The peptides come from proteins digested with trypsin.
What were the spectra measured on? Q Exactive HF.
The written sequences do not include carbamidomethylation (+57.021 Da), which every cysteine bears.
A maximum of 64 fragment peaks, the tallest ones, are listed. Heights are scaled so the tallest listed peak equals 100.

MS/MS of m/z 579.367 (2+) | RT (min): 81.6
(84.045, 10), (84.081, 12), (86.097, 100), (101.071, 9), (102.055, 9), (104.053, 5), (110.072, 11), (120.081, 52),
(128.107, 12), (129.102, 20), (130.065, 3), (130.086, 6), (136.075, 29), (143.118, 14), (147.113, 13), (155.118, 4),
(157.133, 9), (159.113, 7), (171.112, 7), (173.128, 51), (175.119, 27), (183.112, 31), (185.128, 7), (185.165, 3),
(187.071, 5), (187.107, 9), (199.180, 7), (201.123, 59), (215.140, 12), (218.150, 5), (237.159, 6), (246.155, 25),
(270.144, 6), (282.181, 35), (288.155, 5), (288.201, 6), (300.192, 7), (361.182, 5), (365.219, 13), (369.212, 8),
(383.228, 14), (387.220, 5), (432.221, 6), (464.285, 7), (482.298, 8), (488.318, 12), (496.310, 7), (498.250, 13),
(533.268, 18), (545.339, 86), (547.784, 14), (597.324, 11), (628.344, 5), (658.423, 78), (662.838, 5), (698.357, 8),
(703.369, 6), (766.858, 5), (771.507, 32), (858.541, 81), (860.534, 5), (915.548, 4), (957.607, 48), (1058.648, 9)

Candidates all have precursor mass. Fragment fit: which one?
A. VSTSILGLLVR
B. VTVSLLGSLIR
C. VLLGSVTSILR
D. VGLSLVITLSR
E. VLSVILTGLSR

Result: B, VTVSLLGSLIR. Matches (b and y ions) = 4 for A, 12 for B, 4 for C, 2 for D and 4 for E.

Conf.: near certain, 99%
Peak labels: 86.097 imm L/I; 143.118 int. LG-CO; 159.113 int. VS-CO; 171.112 int. LG; 173.128 a2+; 175.119 y1+; 183.112 b2-H2O+; 187.107 int. VS; 201.123 b2+; 270.144 int. TVS-H2O; 282.181 b3-H2O+; 288.155 int. TVS; 288.201 y2+; 300.192 b3+; 369.212 b4-H2O+; 387.220 b4+; 482.298 b5-H2O+; 488.318 y4+; 545.339 y5+; 658.423 y6+; 771.507 y7+; 858.541 y8+; 957.607 y9+; 1058.648 y10+